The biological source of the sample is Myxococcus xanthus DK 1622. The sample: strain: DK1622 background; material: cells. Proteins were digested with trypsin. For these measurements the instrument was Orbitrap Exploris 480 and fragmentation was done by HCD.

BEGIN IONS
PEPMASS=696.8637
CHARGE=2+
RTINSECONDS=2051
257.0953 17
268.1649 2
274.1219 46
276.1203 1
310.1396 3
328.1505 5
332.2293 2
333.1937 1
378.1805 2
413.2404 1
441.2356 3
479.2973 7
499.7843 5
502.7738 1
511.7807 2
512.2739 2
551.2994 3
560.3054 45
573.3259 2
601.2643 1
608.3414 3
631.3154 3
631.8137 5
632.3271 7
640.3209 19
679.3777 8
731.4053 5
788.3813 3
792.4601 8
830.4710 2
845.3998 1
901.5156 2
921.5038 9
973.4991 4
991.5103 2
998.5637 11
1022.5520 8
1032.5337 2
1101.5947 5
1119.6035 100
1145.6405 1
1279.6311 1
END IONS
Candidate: IC(+57.02)PTEIAEFGKK
Probability correct: 99%
Theoretical neutral mass: 1391.7119 Da; Mass error: +0.7 ppm; Share of listed intensity explained: 80%; Backbone bonds with an ion: 9 of 11; From protein: Alkyl hydroperoxide reductase C (ahpC, Q1DC07); Measured neutral mass: 1391.713 Da; Peptide ends: one end was not made by the enzyme; Residues whose order the peaks leave open: G10-K12
Peaks accounted for:
274.1219: b2
310.1396: internal-PTE-H2O
328.1505: internal-PTE
332.2293: y3
333.1937: internal-FGK
441.2356: internal-PTEI
479.2973: y4
502.7738: y9-H2O++
511.7807: y9++
512.2739: internal-PTEIA
551.2994: y10-H2O++
560.3054: y10++
601.2643: b5
608.3414: y5
631.3154: y11-H2O++
631.8137: y11-NH3++
640.3209: y11++
679.3777: y6
792.4601: y7
921.5038: y8
1022.5520: y9
1101.5947: y10-H2O
1119.6035: y10
1279.6311: y11